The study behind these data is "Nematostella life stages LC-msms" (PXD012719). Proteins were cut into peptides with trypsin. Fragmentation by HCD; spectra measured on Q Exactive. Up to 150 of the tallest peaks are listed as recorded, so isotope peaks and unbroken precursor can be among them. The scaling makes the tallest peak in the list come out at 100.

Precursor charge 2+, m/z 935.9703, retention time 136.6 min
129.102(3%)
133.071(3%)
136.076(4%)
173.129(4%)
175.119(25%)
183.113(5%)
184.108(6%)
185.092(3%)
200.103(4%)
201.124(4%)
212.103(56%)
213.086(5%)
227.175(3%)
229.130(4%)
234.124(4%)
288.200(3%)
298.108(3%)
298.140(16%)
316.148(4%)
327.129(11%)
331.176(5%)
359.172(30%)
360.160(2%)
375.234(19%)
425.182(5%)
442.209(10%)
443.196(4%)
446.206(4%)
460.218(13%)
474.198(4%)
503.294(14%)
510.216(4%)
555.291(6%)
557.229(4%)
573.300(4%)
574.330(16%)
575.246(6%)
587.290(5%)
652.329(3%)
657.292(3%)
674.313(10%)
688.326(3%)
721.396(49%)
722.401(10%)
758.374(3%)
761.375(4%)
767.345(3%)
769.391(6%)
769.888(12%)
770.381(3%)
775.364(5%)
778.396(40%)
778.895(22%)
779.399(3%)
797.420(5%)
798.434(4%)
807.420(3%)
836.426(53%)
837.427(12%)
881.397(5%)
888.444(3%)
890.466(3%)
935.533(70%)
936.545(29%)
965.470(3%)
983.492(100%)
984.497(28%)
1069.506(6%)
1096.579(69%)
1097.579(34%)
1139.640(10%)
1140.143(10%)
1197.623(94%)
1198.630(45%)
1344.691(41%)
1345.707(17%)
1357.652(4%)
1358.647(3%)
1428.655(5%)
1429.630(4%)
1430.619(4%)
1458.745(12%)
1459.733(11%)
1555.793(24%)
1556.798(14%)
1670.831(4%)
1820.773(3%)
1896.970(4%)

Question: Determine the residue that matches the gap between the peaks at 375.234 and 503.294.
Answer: Between the peaks lies a gap of 128.060, matching glutamine (Q), for which the residue mass is 128.059.

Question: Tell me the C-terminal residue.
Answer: R = arginine.

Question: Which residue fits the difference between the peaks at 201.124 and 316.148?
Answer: Subtraction gives 115.024, which matches the residue mass of aspartate (D) (115.027).

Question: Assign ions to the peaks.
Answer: {"173.129": "a2+", "175.119": "y1+", "183.113": "b2-H2O+", "184.108": "internal-PN-CO", "185.092": "internal-DP-CO", "200.103": "internal-AQ", "201.124": "b2+", "212.103": "internal-PN", "213.086": "internal-DP", "288.200": "y2+", "298.140": "b3-H2O+", "316.148": "b3+", "327.129": "internal-DPN", "359.172": "internal-PNF", "375.234": "y3+", "460.218": "internal-PNFT", "474.198": "internal-DPNF", "503.294": "y4+", "510.216": "b5-NH3+", "573.300": "internal-PNFTL", "574.330": "y5+", "657.292": "b6-NH3+", "674.313": "b6+", "721.396": "y6+", "722.401": "y6+ isotope", "769.391": "y13-H2O++", "769.888": "y13-NH3++", "775.364": "b7+", "778.396": "y13++", "778.895": "y13++ isotope", "779.399": "y13++ 2nd isotope", "836.426": "y7+", "837.427": "y7+ isotope", "888.444": "b8+", "983.492": "y8+", "984.497": "y8+ isotope", "1096.579": "y9+", "1097.579": "y9+ isotope", "1197.623": "y10+", "1198.630": "y10+ isotope", "1344.691": "y11+", "1458.745": "y12+", "1555.793": "y13+", "1556.798": "y13+ isotope", "1670.831": "y14+"}

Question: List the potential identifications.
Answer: VTDPNFTLFDFAQSLR
Probability correct: 0.99

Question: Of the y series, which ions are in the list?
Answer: y1, y2, y3, y4, y5, y6, y7, y8, y9, y10, y11, y12, y13 and y14.

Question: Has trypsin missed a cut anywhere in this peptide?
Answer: Zero.

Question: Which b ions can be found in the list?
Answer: b2, b3, b6, b7 and b8.